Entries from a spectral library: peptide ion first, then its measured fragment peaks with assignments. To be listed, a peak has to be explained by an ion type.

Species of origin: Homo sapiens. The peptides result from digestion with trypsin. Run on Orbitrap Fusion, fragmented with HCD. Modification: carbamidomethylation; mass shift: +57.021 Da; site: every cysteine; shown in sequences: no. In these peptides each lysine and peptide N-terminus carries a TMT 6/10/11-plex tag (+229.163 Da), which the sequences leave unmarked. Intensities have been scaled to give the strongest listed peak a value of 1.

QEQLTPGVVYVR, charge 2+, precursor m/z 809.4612
136.076,0.31 "imm. Y"
155.081,0.22 "PG internal"
158.092,0.11 "y1-NH3"
175.119,0.82 "y1"
230.169,1.00 "tag ion"
235.143,0.22 "VY-CO internal"
254.150,0.29 "PGV internal"
257.160,0.21 "y2-NH3"
263.139,0.13 "VY internal"
274.187,0.11 "y2"
330.233,0.38 "a1"
358.228,0.54 "b1"
420.222,0.12 "y3-NH3"
437.251,0.09 "y3"
459.275,0.20 "a2"
487.271,0.52 "b2"
516.283,0.07 "PGVVY internal"
519.292,0.08 "y4-NH3"
587.336,0.08 "a3"
615.330,0.58 "b3"
700.414,0.14 "a4"
728.410,0.51 "b4"
772.432,0.15 "y7-NH3"
789.463,0.58 "y7"
800.458,0.09 "p-H2O++"
800.952,0.23 "p-NH3++"
811.452,0.09 "b5-H2O"
829.462,0.82 "b5"
890.507,0.29 "y8"
983.531,0.32 "b7"
1003.586,0.27 "y9"
1054.610,0.11 "a8"
1082.599,0.32 "b8"
1114.614,0.08 "y10-NH3"
1131.645,0.37 "y10"
1181.674,0.21 "b9"
1260.693,0.36 "y11"
ID confidence: 99%

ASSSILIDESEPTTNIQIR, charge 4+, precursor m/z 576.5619
158.092,0.09 "y1-NH3"
175.119,0.47 "y1"
230.170,0.64 "tag ion"
288.201,0.10 "y2"
301.207,0.09 "b1"
416.259,0.18 "y3"
471.773,0.11 "y8++"
475.270,0.13 "b3"
529.340,0.15 "y4"
534.306,0.14 "a4"
544.292,0.26 "b4-H2O"
562.301,1.00 "b4"
643.386,0.22 "y5"
647.386,0.25 "a5"
657.373,0.13 "b5-H2O"
675.385,0.97 "b5"
788.469,0.49 "b6"
845.483,0.15 "y7"
924.527,0.11 "y8-H2O"
942.537,0.65 "y8"
ID confidence: 99%

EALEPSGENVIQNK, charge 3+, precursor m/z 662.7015
157.097,0.03 "PS-CO internal"
159.077,0.02 "GE-CO internal"
167.081,0.04 "PS-H2O internal"
185.091,0.06 "PS internal"
186.123,0.07 "NV-CO internal"
187.071,0.09 "GE internal"
214.119,0.04 "NV internal"
224.102,0.05 "PSG-H2O internal"
226.081,0.05 "EN-H2O internal"
230.169,0.24 "tag ion"
242.113,0.04 "PSG internal"
242.150,0.03 "IQ internal"
244.092,0.03 "EN internal"
274.104,0.02 "SGE internal"
283.103,0.02 "GEN-H2O internal"
301.113,0.04 "GEN internal"
343.159,0.05 "ENV internal"
359.210,0.06 "b1"
371.156,0.13 "EPSG internal"
376.275,0.19 "y1"
402.255,0.02 "a2"
430.249,0.16 "b2"
473.289,0.06 "y2-NH3"
485.197,0.13 "PSGEN internal"
490.317,0.37 "y2"
515.335,0.04 "a3"
543.332,0.28 "b3"
584.265,0.02 "PSGENV internal"
600.365,0.05 "y3-H2O"
601.349,0.18 "y3-NH3"
618.375,0.49 "y3"
644.382,0.09 "a4"
654.361,0.03 "b4-H2O"
672.374,1.00 "b4"
731.459,0.33 "y4"
769.427,0.04 "b5"
828.465,0.02 "a6"
830.528,0.04 "y5"
838.445,0.03 "b6-H2O"
856.455,0.11 "b6"
895.464,0.04 "b7-H2O"
913.483,0.10 "b7"
944.574,0.02 "y6"
1014.528,0.02 "a8"
1042.519,0.16 "b8"
1128.568,0.03 "a9"
1156.566,0.17 "b9"
ID confidence: 99%

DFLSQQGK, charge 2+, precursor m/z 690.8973
216.095,0.03 "SQ internal"
230.170,1.00 "tag ion"
345.196,0.56 "b1"
376.273,0.23 "y1"
433.294,0.31 "y2"
464.270,0.21 "a2"
492.265,0.42 "b2"
544.331,0.08 "y3-NH3"
561.354,0.21 "y3"
577.349,0.13 "a3"
605.345,0.29 "b3"
671.401,0.05 "y4-H2O"
674.371,0.06 "b4-H2O"
681.883,0.06 "p-H2O++"
682.385,0.08 "p-NH3++"
776.445,0.33 "y5"
792.439,0.07 "a5"
802.432,0.05 "b5-H2O"
820.438,0.14 "b5"
889.526,0.13 "y6"
948.493,0.15 "b6"
1005.520,0.04 "b7"
1019.567,0.05 "y7-NH3"
1036.597,0.15 "y7"
ID confidence: 99%

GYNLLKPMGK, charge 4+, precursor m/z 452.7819
136.075,0.08 "imm. Y"
230.169,1.00 "tag ion"
287.191,0.07 "b1"
331.198,0.08 "y4++"
376.274,0.20 "y1"
433.293,0.35 "y2"
450.254,0.19 "b2"
509.827,0.25 "y5++"
536.302,0.12 "a3"
564.294,0.62 "b3"
566.367,0.08 "y6++"
574.366,0.16 "b6++"
649.389,0.13 "a4"
661.386,0.40 "y4"
677.381,0.26 "b4"
790.467,0.05 "b5"
ID confidence: 99%